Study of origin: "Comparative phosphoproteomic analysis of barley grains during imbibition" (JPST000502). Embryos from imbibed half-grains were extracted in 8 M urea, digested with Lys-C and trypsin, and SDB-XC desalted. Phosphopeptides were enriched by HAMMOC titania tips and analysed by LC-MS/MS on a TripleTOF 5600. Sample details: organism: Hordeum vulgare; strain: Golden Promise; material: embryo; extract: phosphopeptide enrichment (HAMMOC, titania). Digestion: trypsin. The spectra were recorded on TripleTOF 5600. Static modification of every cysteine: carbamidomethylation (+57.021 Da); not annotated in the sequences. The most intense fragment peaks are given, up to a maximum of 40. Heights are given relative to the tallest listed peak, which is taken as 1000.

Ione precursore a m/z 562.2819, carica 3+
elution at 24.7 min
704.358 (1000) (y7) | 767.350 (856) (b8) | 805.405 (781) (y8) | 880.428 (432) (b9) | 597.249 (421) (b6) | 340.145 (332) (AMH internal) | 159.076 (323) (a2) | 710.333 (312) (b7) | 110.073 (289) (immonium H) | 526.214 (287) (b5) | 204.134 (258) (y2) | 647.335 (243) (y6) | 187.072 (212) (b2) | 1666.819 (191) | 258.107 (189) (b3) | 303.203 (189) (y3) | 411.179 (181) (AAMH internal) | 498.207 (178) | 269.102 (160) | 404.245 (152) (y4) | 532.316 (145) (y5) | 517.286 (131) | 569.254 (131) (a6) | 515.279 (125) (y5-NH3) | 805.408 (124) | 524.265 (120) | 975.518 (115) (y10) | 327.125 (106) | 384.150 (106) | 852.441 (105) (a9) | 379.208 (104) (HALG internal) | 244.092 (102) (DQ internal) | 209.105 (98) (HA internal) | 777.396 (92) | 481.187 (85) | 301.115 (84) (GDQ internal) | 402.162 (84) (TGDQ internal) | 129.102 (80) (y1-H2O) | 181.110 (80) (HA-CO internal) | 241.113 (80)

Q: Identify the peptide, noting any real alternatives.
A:
  DAAMHALGLTGDQTVGK (very strong)

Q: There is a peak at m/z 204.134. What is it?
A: m/z 204.134, ion y2, the last 2 residues (GK), charge 1+.

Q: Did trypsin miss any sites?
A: No missed cleavages.

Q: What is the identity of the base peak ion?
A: m/z 704.358 corresponds to y7, i.e. the last 7 residues (GDQTVGK), charge 1+.